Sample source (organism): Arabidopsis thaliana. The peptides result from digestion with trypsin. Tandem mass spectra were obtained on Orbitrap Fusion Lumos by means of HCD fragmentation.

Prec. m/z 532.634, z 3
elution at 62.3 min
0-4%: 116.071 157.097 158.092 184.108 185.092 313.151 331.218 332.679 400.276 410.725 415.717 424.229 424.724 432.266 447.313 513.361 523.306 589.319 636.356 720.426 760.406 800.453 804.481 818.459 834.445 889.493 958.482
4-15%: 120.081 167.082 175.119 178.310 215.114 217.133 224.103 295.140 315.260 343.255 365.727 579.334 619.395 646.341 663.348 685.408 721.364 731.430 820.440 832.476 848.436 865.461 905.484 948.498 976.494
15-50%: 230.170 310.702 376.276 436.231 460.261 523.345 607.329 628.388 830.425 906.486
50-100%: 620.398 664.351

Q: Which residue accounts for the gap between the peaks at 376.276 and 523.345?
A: Delta = 147.069; match: phenylalanine (F) (residue mass 147.068).

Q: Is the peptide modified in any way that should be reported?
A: Yes. Reportable: a TMT 6/10/11-plex tag on the N-terminus and a TMT 6/10/11-plex tag on K10.

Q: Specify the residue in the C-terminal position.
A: Lysine, symbol K.

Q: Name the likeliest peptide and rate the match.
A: [+229.1629]-TEFGPSQPFK[+229.1629] (99%)

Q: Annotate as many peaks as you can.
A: 376.276 -> y1; 523.345 -> y2; 620.398 -> y3; 310.702 -> y3^2+; 331.218 -> b1; 460.261 -> b2; 607.329 -> b3; 664.351 -> b4; 848.436 -> b6; 976.494 -> b7; 731.430 -> y4-NH3; 818.459 -> y5-NH3; 589.319 -> b3-H2O; 646.341 -> b4-H2O; 830.425 -> b6-H2O; 958.482 -> b7-H2O; 432.266 -> a2; 579.334 -> a3; 636.356 -> a4; 820.440 -> a6; 948.498 -> a7; 157.097 -> int. PS-CO; 167.082 -> int. PS-H2O; 185.092 -> int. PS; 295.140 -> int. PSQ-H2O; 313.151 -> int. PSQ; 120.081 -> imm F; 230.170 -> intact tag

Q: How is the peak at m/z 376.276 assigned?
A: You are looking at y1 at m/z 376.276, which corresponds to the last residue (K), charge 1+.

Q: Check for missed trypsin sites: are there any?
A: Missed sites: 0.

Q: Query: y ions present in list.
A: y1, y2 and y3.